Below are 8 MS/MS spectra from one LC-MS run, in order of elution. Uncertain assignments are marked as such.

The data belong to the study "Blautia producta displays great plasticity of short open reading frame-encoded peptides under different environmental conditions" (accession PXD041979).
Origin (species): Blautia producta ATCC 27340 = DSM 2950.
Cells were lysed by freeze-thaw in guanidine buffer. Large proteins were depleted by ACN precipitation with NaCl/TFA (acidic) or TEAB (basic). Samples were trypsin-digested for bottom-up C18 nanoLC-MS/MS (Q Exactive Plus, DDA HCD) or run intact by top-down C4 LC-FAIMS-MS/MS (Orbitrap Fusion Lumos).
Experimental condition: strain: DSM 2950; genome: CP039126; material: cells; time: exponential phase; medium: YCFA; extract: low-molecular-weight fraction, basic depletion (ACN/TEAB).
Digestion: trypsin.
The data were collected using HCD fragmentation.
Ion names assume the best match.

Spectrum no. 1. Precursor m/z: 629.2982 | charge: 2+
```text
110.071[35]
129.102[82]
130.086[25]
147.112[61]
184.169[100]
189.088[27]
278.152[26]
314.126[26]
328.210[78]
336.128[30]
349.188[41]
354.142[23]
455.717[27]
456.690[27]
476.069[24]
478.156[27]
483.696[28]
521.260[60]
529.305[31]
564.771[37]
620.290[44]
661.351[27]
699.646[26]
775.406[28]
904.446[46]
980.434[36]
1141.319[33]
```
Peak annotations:
147.112: y1
278.152: y2
349.188: y3
775.406: y7
904.446: y8
521.260: y9++
564.771: y10++
354.142: b3
980.434: b9
129.102: y1-H2O
130.086: y1-NH3
336.128: b3-H2O
189.088: a2
620.290: p-H2O++
110.071: imm. H
Best match: ESHENALQAMK (near certain, 99%)
Mods: none
Molecular formula: C51H84N16O19S

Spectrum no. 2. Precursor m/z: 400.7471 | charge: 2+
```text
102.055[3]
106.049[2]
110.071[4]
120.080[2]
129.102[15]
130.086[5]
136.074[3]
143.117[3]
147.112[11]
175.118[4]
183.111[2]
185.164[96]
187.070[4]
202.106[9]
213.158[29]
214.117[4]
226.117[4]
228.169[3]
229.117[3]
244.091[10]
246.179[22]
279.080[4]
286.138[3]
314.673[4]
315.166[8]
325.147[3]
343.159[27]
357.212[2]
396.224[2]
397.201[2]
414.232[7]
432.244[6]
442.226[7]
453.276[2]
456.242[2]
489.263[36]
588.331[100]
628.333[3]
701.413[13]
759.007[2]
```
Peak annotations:
147.112: y1
246.179: y2
432.244: y4
489.263: y5
588.331: y6
701.413: y7
213.158: b2
129.102: y1-H2O
130.086: y1-NH3
228.169: y2-H2O
357.212: y3-H2O
414.232: y4-H2O
185.164: a2
187.070: int(GE)
214.117: int(VGG)
229.117: int(EV)
244.091: int(GGE)
286.138: int(GEV)
343.159: int(VGGE)
102.055: imm. E
Best match: VIVGGEVK (near certain, 98%)
Mods: none
Molecular formula: C36H65N9O11

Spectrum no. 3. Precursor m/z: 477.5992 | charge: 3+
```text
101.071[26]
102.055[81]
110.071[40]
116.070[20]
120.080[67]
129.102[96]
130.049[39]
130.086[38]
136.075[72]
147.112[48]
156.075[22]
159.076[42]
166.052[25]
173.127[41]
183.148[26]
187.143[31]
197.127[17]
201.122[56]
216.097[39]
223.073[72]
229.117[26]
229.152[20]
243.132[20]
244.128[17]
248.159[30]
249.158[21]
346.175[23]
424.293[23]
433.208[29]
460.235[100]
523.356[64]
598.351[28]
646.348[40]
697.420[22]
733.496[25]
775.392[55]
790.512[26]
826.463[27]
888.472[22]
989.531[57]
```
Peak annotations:
147.112: y1
646.348: y5
775.392: y6
888.472: y7
201.122: b2
129.102: y1-H2O
130.086: y1-NH3
173.127: a2
101.071: imm. Q
102.055: imm. E
Best match: LSQITIEDIDRK (near certain, 98%)
Mods: none
Molecular formula: C61H107N17O22

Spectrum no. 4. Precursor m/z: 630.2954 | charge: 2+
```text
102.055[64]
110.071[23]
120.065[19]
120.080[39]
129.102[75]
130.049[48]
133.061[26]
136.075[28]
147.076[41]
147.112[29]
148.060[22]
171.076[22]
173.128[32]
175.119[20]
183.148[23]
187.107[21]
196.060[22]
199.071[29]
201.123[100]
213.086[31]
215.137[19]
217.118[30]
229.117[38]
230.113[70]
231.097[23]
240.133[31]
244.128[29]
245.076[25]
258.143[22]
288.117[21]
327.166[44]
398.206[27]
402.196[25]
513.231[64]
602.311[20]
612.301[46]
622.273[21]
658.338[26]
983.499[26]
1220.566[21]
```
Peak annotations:
147.112: y1
658.338: y6
983.499: y9
129.102: y1-H2O
244.128: y2-H2O
213.086: b2-CH4SO
102.055: a1
Best match: EM[Oxidation]PLDPDALDK (toss-up, 55%)

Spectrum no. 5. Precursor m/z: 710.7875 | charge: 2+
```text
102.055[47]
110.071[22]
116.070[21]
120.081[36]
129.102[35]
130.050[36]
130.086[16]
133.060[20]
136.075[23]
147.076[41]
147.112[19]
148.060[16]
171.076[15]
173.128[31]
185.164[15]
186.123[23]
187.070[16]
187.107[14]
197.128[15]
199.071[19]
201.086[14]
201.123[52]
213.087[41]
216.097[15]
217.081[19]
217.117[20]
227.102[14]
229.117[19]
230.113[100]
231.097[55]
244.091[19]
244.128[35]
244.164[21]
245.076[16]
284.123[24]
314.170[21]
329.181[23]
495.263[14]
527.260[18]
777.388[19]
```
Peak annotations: none made
Best match: no reliable match

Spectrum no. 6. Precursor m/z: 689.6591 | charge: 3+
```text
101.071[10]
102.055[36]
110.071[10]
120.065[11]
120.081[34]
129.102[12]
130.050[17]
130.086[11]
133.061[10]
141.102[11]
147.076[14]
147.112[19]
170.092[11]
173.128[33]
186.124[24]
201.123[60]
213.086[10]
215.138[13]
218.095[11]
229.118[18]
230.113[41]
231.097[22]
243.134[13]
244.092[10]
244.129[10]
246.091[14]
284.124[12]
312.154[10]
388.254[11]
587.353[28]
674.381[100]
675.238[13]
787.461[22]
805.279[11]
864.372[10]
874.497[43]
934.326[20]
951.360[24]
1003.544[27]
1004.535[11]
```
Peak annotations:
147.112: y1
388.254: y3
587.353: y5
674.381: y6
787.461: y7
874.497: y8
1003.544: y9
246.091: b2
675.238: b6
951.360: b8
129.102: y1-H2O
130.086: y1-NH3
805.279: b7-NH3
934.326: b8-NH3
218.095: a2
173.128: int(SI-CO)
201.123: int(SI)
215.138: int(EI-CO)
243.134: int(EI)
244.092: int(NE)
101.071: imm. Q
102.055: imm. E
120.081: imm. F
Best match: NMGNEEFEIESISAQQLK (near certain, 99%)
Mods: none
Molecular formula: C87H139N23O33S

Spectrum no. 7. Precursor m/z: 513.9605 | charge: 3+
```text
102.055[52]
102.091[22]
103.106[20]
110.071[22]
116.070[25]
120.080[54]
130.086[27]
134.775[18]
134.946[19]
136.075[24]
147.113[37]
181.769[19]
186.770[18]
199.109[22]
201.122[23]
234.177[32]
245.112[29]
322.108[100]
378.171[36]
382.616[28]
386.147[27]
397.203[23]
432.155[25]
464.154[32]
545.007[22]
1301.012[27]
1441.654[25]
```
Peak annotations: none made
Best match: unidentified

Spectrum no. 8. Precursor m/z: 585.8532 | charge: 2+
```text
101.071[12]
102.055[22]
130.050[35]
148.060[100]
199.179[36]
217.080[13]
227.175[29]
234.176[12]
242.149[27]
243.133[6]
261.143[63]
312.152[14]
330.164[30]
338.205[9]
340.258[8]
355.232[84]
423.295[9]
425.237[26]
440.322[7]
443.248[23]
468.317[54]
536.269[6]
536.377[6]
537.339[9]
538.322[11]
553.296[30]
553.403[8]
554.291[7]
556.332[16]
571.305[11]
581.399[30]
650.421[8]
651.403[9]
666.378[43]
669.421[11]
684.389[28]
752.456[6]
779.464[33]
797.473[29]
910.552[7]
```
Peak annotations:
148.060: y1
261.143: y2
227.175: b2
355.232: b3
468.317: b4
581.399: b5
797.473: b7
910.552: b8
130.050: y1-H2O
243.133: y2-H2O
338.205: b3-NH3
650.421: b6-H2O
651.403: b6-NH3
779.464: b7-H2O
199.179: a2
440.322: a4
553.403: a5
217.080: int(SE)
242.149: int(IQ)
312.152: int(LSE-H2O)
330.164: int(LSE)
443.248: int(LLSE)
101.071: imm. Q
102.055: imm. E
Best match: LIQLLSEIIE (near certain, 98%)
Mods: none
Molecular formula: C54H95N11O17